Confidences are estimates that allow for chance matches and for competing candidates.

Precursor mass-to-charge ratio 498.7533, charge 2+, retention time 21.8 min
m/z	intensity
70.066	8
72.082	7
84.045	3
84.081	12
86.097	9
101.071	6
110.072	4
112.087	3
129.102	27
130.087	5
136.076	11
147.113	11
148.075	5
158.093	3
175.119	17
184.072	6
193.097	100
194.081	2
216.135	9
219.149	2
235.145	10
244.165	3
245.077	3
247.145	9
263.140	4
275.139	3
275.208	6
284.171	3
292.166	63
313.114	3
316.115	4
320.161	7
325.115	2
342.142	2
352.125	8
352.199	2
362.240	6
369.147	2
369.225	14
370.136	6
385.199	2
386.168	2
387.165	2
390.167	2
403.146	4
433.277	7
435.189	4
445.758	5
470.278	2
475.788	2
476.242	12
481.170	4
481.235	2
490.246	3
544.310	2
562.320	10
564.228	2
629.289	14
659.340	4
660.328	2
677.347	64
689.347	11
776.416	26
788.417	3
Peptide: (+57.02)-YVDEASKK (prob. 80%); alternatively none of these (prob. 20%)
Neutral mass: 995.492 Da
Explained peaks:
- 193.097: a1
- 677.347: y6
- 292.166: a2
- 129.102: y1-H2O
- 776.416: y7
- 84.081: imm K-NH3
- 147.113: y1
- 136.076: imm Y
- 562.320: y5
- 216.135: internal SK
- 72.082: imm V
- 320.161: b2
- 433.277: y4
- 362.240: y3
- 275.208: y2
- 130.087: y1-NH3
- 659.340: y6-H2O
- 316.115: internal DEA
- 403.146: internal DEAS
- 435.189: b3
- 490.246: p-NH3++
- 245.077: internal DE
- 84.045: imm E-H2O
- 564.228: b4
- 544.310: y5-H2O

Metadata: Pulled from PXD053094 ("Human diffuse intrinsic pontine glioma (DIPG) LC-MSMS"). Biological source: Homo sapiens. Proteolysis was carried out with trypsin. The peptide ions were fragmented by HCD; the mass spectrometer was Q Exactive HF.